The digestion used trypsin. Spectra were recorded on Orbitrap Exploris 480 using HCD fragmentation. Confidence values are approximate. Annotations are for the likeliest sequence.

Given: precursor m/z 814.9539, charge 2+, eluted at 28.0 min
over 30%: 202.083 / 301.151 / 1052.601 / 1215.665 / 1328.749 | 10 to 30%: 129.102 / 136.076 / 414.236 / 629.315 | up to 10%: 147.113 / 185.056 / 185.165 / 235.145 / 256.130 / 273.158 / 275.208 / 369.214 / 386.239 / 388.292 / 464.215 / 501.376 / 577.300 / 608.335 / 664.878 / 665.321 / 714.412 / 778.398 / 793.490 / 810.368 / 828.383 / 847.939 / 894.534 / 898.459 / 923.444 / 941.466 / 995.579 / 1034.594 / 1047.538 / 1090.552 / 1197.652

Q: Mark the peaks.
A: 129.102 [y1-H2O], 136.076 [Y immonium], 147.113 [y1], 185.056 [b2-NH3], 202.083 [b2], 273.158 [a3], 275.208 [y2], 301.151 [b3], 386.239 [a4], 388.292 [y3], 414.236 [b4], 501.376 [y4], 577.300 [b5], 608.335 [y10++], 664.878 [y11++], 714.412 [y12++], 793.490 [y6], 894.534 [y7], 995.579 [y8], 1034.594 [y9-H2O], 1052.601 [y9], 1197.652 [y10-H2O], 1215.665 [y10], 1328.749 [y11]

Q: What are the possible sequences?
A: SNVIYGTTYEILKK (0.99)

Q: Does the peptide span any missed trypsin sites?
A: Missed sites: 1, after K13.